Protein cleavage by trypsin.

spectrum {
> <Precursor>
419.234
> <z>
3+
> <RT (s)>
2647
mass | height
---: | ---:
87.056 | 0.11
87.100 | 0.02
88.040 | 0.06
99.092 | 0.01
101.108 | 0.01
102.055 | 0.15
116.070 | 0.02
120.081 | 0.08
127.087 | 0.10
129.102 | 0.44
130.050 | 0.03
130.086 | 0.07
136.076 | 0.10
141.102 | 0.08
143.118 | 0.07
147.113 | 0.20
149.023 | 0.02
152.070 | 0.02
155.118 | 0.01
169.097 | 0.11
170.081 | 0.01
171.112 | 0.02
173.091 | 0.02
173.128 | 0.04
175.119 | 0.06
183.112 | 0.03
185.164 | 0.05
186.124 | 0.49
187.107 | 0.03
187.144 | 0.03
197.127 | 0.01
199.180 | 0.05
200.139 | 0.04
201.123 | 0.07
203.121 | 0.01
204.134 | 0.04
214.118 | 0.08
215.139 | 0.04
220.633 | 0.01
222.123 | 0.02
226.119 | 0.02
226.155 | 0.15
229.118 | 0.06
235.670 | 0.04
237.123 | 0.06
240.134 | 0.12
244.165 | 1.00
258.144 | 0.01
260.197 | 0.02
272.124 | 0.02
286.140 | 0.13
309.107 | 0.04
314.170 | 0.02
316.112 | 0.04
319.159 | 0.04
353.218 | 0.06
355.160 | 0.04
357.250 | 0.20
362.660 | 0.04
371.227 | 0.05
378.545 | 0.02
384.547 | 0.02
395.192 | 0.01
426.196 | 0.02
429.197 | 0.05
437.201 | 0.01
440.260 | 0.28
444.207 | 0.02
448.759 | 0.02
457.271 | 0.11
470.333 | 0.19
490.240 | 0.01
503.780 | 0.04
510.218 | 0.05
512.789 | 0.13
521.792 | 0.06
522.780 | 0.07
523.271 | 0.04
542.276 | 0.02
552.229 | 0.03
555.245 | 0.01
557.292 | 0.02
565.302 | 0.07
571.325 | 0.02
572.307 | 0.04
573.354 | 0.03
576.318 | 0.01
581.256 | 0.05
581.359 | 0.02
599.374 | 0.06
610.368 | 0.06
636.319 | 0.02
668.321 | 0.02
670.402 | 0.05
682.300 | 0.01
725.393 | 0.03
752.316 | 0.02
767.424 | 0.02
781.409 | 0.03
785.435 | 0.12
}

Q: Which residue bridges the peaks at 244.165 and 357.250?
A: The match is leucine or isoleucine (L/I): gap 113.085, residue mass 113.084.

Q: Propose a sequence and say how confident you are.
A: NVEKDAELLPK (confidence 99%)

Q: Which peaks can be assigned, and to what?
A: 244.165: y2 | 186.124: a2 | 129.102: y1-H2O | 357.250: y3 | 147.113: y1 | 470.333: y4 | 226.155: y2-H2O | 102.055: E immonium | 512.789: y9-H2O^2+ | 785.435: y7 | 240.134: int. EK-H2O | 87.056: a1 | 457.271: y8^2+ | 214.118: b2 | 201.123: int. VE-CO | 130.086: y1-NH3 | 88.040: D immonium | 229.118: int. VE | 599.374: y5 | 521.792: y9^2+ | 429.197: int. DAEL | 316.112: int. DAE | 235.670: y4^2+ | 571.325: y10^2+ | 448.759: y8-NH3^2+ | 444.207: int. EKDA | 581.359: y5-H2O | 314.170: int. AEL | 767.424: y7-H2O | 101.108: K immonium | 258.144: int. EK

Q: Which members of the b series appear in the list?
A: b2.

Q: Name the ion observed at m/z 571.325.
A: The annotation at m/z 571.325 is y10^2+, which stands for the last 10 residues (VEKDAELLPK), charge 2+.

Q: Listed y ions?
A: y1, y2, y3, y4, y5, y7, y8, y9 and y10.